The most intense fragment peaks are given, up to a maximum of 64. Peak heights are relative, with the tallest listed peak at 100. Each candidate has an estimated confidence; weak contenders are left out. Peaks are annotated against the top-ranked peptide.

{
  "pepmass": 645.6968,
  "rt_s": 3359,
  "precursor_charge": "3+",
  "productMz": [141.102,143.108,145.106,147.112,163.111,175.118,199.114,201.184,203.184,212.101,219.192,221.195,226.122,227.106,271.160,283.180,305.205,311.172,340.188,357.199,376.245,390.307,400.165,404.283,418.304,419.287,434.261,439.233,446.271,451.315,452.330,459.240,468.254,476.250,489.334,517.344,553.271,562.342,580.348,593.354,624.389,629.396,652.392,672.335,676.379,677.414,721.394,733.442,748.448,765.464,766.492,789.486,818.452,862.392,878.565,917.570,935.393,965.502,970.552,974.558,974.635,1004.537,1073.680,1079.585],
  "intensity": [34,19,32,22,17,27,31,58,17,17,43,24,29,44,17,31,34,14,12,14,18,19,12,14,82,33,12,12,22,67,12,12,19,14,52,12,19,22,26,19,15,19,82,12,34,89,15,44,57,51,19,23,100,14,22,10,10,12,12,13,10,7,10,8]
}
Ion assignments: y1 at 175.118, y4 at 446.271, y6 at 721.394, y7 at 818.452, y8 at 965.502, b1 at 418.304, b4 at 629.396, b7 at 970.552, a1 at 390.307
Suggested sequence: (itraq8)-LPGGVQNFPQFSALR
Estimated probability: 0.99
Lower-ranked matches: none
Molecular formula: C82[13C]7H139N24[15N]O23 | Calculated mass: 1934.0681 Da | Explained intensity: 18% | Backbone bonds with an ion: 7 of 14 | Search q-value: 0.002 | From protein: E3 ubiquitin-protein ligase HUWE1 (HUWE1, Q7Z6Z7) | Residues: 1226-1240 | Order not fixed by the main ion series: P2-G4, V5-N7, Q10-F11, S12-L14

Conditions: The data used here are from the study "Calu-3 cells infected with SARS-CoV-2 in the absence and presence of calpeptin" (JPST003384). Organism of origin: Homo sapiens. Experimental condition: strain: Calu-3; material: cells. The enzyme used for digestion was trypsin. Acquired on TripleTOF 5600.